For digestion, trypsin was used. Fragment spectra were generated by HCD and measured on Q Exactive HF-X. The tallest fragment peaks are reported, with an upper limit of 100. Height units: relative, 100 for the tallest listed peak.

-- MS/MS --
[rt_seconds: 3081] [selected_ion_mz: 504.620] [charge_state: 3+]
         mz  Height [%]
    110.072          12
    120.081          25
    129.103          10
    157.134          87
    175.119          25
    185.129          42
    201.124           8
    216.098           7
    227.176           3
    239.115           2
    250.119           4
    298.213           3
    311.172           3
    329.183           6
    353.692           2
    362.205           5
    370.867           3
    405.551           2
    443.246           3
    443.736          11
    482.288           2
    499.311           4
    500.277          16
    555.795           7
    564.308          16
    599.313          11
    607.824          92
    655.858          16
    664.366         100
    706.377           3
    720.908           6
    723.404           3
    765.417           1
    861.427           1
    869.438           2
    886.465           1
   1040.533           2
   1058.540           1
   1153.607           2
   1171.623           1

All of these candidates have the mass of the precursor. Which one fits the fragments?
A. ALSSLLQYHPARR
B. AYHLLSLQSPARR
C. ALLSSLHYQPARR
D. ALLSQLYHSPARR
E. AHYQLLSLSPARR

ALLSQLYHSPARR, option D. For the b and y ions, the match counts are 6 for A, 4 for B, 10 for C, 14 for D and 4 for E.

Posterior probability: 0.99
Peak labels: y1 (175.119); y4 (499.311); y6 (723.404); y6^2 (362.205); y7 (886.465); y7^2 (443.736); y8^2 (500.277); y9^2 (564.308); y10^2 (607.824); y10^3 (405.551); y11^2 (664.366); y11^3 (443.246); y12^2 (720.908); b2 (185.129); b3 (298.213); b10^2 (555.795); y4-NH3 (482.288); y6-NH3 (706.377); y6-NH3^2 (353.692); y7-NH3 (869.438); y10-NH3^2 (599.313); y11-NH3^2 (655.858); a2 (157.134); int LS (201.124); int SQ (216.098); int LL (227.176); int LSQ-H2O (311.172); int LSQ (329.183); Imm-H (110.072)